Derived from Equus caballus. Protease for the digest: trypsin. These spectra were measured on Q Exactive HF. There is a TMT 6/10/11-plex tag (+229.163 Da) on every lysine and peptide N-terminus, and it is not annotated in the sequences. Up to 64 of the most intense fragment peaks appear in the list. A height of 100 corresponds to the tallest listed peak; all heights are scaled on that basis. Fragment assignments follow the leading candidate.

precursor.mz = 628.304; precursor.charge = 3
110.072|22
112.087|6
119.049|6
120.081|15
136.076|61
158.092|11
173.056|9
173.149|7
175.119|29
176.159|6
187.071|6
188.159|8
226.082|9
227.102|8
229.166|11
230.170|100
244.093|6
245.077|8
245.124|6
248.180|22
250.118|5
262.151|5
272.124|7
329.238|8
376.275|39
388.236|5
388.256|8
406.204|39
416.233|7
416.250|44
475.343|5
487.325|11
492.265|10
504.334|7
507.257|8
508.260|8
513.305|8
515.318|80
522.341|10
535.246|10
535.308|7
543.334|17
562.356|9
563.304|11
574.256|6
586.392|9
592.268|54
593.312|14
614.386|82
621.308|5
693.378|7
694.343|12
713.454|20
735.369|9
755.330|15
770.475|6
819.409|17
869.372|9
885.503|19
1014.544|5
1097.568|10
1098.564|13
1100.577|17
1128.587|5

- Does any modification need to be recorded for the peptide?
  No modifications to list.

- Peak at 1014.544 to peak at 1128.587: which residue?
  The difference is 114.043, which corresponds to asparagine (N), residue mass 114.043.

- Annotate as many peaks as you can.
  175.12 (y1 +R) | 262.15 (y2 +S) | 406.20 (y4 +GS) | 535.25 (y5 +E) | 592.27 (y6 +G) | 755.33 (y7 +Y) | 869.37 (y8 +N) | 416.25 (b1 +W) | 515.32 (b2 +V) | 614.39 (b3 +V) | 713.45 (b4 +V) | 770.48 (b5 +G) | 885.50 (b6 +D) | 1014.54 (b7 +E) | 1128.59 (b8 +N) | 158.09 (y1-17) | 245.12 (y2-17) | 574.26 (y6-18) | 388.26 (a1) | 487.33 (a2) | 586.39 (a3) | 173.06 (internal GD) | 187.07 (internal GE) | 226.08 (internal EN-18) | 244.09 (internal EN) | 245.08 (internal DE) | 272.12 (internal VGD) | 112.09 (imm R-17) | 136.08 (imm Y) | 230.17 (whole tag)

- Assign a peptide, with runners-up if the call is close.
  WVVVGDENYGEGSSR (0.99)

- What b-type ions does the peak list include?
  b1, b2, b3, b4, b5, b6, b7 and b8.